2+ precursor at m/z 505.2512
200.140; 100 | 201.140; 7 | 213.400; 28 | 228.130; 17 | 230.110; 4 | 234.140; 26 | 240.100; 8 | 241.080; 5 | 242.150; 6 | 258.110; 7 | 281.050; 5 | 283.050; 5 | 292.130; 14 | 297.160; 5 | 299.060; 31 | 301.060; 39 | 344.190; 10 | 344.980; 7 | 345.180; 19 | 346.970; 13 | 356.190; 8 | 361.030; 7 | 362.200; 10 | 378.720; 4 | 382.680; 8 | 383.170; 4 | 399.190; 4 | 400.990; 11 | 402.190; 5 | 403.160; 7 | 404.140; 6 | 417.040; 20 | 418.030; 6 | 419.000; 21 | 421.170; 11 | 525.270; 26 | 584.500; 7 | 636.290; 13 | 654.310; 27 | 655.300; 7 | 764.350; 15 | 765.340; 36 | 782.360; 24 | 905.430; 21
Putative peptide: NLQEYQSK [very high]
Mods: none
Chemical formula: C43H68N12O16
Mass error: +0.2 ppm
Explained intensity: 55%
Bond coverage: 5 of 7
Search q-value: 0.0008
Protein: Succinate--CoA ligase [GDP-forming] subunit beta, mitochondrial (Suclg2, A0A8I6AHY6)
Protein positions: 49-56
Measured neutral mass: 1008.488 Da
Residues the ladder does not order: N1-L2, S7-K8
Annotation:
200.14,a(2)
228.13,b(2)
234.14,y(2)
242.15,int LQ
344.19,y(3)-H2O
345.18,y(3)-NH3
356.19,b(3)
362.20,y(3)
382.68,y(6)-H2O++
383.17,y(6)-NH3++
403.16,int QEY-H2O
421.17,int QEY
525.27,y(4)
636.29,y(5)-H2O
654.31,y(5)
764.35,y(6)-H2O
765.34,y(6)-NH3
782.36,y(6)

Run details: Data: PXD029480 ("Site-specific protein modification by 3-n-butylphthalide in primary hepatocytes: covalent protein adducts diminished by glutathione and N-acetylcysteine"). Species sampled: Rattus norvegicus. The protease here was trypsin. The instrument was Q Exactive HF-X.